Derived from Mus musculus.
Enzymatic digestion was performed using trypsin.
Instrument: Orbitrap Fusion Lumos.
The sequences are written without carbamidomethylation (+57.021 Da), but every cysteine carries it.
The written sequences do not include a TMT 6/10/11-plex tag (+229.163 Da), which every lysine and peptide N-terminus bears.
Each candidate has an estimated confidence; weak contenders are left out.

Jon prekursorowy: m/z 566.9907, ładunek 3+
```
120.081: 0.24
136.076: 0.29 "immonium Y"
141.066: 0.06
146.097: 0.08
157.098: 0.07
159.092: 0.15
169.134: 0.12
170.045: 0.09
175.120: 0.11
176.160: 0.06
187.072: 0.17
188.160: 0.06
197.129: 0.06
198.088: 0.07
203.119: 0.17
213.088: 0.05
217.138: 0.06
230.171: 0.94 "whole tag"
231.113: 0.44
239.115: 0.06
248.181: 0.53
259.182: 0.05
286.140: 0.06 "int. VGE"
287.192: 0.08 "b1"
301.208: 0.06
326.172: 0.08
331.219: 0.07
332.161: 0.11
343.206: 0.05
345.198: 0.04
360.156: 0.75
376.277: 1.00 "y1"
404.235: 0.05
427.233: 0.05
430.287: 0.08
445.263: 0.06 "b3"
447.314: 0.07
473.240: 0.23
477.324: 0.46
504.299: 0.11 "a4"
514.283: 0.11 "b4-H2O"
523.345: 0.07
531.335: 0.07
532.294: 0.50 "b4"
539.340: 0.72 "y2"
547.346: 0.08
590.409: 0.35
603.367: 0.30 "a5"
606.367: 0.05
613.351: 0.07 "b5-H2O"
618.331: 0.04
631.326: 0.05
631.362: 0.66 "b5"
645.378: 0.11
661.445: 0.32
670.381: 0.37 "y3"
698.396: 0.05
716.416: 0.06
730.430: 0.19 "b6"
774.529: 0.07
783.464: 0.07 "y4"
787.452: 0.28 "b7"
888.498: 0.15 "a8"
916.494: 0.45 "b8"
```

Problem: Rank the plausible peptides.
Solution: GTGSVVGELMYK
Conf.: 99%

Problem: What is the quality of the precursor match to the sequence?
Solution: Taking 566.9882 as the calculated m/z, the error equals +4.4 ppm.

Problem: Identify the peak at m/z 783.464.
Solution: m/z 783.464, ion y4, the last 4 residues (LMYK), charge 1+.